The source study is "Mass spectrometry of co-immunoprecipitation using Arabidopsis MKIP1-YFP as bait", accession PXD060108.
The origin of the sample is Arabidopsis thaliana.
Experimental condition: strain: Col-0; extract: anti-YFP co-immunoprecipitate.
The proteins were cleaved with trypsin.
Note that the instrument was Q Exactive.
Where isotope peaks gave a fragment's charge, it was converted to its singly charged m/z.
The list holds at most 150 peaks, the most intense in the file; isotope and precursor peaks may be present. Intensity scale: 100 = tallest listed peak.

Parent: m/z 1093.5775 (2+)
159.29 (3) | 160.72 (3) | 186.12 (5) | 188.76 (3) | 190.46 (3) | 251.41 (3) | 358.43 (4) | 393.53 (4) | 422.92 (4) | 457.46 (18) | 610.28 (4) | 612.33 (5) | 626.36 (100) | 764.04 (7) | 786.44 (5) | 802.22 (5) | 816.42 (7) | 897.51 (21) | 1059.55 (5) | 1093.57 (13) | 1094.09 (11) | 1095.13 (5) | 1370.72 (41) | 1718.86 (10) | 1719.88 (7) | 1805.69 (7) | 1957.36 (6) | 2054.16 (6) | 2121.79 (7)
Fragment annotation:
786.44  y7
1059.55  y10 +ASD
1370.72  y13 +PTL
1718.86  y16 +GYQ
816.42  b8
1093.57  parent(2+)
1719.88  y16 M+1
Leading candidate: IPSAVGYQPTLASDLGALQER
ID confidence: 60%
Precursor neutral mass: 2185.140 Da